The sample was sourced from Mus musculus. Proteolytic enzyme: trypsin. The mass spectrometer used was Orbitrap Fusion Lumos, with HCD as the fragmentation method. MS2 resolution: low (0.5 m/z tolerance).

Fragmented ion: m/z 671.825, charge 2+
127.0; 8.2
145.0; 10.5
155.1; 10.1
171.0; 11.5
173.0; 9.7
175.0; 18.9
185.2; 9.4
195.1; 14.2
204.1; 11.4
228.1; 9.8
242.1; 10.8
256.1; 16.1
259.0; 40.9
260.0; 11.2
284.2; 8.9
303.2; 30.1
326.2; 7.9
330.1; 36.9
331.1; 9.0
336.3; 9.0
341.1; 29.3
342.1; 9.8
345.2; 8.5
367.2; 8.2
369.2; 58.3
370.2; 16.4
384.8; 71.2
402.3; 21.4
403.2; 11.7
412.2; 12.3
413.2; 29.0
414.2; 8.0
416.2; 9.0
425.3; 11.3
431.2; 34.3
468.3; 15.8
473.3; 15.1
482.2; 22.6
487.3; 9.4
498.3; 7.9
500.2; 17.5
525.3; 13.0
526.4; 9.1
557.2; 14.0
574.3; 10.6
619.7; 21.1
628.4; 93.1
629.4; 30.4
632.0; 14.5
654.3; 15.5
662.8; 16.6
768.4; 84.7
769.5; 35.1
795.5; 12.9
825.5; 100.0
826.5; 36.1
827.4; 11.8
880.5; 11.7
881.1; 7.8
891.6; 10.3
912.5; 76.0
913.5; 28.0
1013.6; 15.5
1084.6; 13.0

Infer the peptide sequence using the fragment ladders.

Precursor neutral mass is 1341.635 Da (m/z 671.825, charge state 2+).

y ladder from the C-terminus, baseline water + proton = 19.018:
y1 175.0: +156.0 = R
y3 345.2: +170.2 = a gap (could be A + V, or G + L/I, in either order)
y4 402.3: +57.1 = G
y5 473.3: +71.0 = A
y6 574.3: +101.0 = T
y8 768.4: +194.1 = a gap (could be G + H, or P + P, in either order)
y9 825.5: +57.1 = G
y10 912.5: +87.0 = S
y11 1013.6: +101.1 = T
y12 1084.6: +71.0 = A
Whole peptide (MH+) minus the last y ion: 258.0 = a gap consistent with E + E

We read the b series from the N-terminus, starting from a proton (1.007):
b2 259.0: +258.0 = a gap consistent with E + E
b3 330.1: +71.1 = A
b4 431.2: +101.1 = T

Sequence with mass gaps: [258.0 Da]ATSG[194.1 Da]TAG[170.2 Da]R.

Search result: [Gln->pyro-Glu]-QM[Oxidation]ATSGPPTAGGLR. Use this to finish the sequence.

258.0 Da is [Gln->pyro-Glu]-QM[Oxidation], whose residues add up to 258.067.
194.1 Da is PP, whose residues add up to 194.106.
170.2 Da is GL, whose residues add up to 170.106.
The peptide's calculated mass is 1341.635 Da.

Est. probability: 0.99
Ions assigned:
175.0,y1
345.2,y3
402.3,y4
473.3,y5
574.3,y6
336.3,y7 2+
768.4,y8
384.8,y8 2+
825.5,y9
912.5,y10
1013.6,y11
1084.6,y12
259.0,b2
330.1,b3
431.2,b4
498.3,y11-H2O 2+
242.1,b2-NH3
413.2,b4-H2O
500.2,b5-H2O
557.2,b6-H2O
654.3,y7-NH3 or b7-H2O
662.8,p-H2O 2+
769.5,y8 M+1
826.5,y9 M+1
913.5,y10 M+1